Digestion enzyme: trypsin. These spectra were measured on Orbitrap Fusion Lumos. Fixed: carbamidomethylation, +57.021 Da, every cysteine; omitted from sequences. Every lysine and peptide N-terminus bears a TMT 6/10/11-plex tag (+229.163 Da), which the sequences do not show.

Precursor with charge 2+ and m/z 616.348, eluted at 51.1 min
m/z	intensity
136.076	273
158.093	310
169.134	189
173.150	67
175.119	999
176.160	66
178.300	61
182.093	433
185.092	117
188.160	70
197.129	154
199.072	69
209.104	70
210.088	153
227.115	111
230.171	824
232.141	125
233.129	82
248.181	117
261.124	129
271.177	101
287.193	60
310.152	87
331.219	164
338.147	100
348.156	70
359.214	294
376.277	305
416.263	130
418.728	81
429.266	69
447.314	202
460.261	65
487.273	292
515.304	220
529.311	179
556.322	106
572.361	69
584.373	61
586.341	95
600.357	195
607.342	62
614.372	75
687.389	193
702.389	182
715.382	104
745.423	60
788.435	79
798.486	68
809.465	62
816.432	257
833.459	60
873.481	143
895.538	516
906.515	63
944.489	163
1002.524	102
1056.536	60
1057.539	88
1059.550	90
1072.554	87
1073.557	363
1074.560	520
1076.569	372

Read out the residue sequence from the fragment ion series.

Since the precursor at m/z 616.348 has charge 2+, its neutral mass is 1230.681 Da.

For the y series, read from the C-terminus and start from water plus a proton (19.018):
y1 175.119: +156.101 = R
y3 416.263: +241.144 = a gap that fits L/I + Q (order open)
y? 745.423: +329.160 = an open gap
y? 873.481: +128.058 = Q
From the last y ion up to MH+: 358.21 = E with the terminal +229.16

From the N-terminus, the b series, with one proton (1.007) as its origin:
b1 359.214: +358.207 = E with the terminal +229.16
b2 487.273: +128.059 = Q
b3 600.357: +113.084 = L/I
b4 687.389: +87.032 = S
b5 816.432: +129.043 = E
b6 944.489: +128.057 = Q
MH+ - H2O - last b ion: 269.19 = a gap that fits L/I + R (order open)

Between the cleavages of b 944.489 and y 175.119, by the precursor mass: 113.09 = L/I

The peptide matched here is EQISEQLR; its mass is calculated as 1230.677 Da. Caveat: nothing in these steps tells L from I.

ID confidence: firm
Matched peaks:
m/z 175.119: y1
m/z 416.263: y3
m/z 745.423: y6
m/z 873.481: y7
m/z 359.214: b1
m/z 487.273: b2
m/z 600.357: b3
m/z 687.389: b4
m/z 816.432: b5
m/z 944.489: b6
m/z 158.093: y1-NH3
m/z 271.177: y2-NH3
m/z 331.219: a1
m/z 572.361: a3
m/z 788.435: a5
m/z 607.342: precursor-H2O^2
m/z 230.171: intact tag